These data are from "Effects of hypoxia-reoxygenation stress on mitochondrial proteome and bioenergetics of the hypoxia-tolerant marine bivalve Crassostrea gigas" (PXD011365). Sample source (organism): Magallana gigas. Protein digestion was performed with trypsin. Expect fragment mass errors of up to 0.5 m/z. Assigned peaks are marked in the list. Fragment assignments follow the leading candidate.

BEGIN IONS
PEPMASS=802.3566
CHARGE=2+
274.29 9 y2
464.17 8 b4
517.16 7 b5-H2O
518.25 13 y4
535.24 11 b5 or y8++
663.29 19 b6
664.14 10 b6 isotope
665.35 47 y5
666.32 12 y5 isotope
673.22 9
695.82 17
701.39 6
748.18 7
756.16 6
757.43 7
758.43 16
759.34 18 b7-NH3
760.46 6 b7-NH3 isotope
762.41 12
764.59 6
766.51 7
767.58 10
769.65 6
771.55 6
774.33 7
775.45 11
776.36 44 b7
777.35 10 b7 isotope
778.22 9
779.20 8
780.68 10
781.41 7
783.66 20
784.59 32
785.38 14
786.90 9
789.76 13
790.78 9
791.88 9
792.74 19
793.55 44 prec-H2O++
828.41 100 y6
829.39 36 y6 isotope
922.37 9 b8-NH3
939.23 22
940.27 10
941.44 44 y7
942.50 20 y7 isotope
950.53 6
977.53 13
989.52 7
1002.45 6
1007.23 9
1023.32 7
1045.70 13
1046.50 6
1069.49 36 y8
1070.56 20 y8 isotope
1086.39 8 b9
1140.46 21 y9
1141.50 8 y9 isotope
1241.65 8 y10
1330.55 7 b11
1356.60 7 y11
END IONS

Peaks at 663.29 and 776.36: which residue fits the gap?
The residue matching the gap of 113.07 is leucine or isoleucine (L/I), residue mass 113.08.

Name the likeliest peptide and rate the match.
C[+57.0215]SDTAQIYFEDVR
Match probability: 99%

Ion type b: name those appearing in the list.
b4, b6, b7, b9 and b11.

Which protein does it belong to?
Acyl-CoA dehydrogenase 6 (A0A8W8N0W7), residues 248 to 260; it is shared, with other genes numbering 1.

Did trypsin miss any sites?
Zero missed sites.

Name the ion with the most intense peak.
It is y6 at m/z 828.41: the last 6 residues (YFEDVR), charge 1+.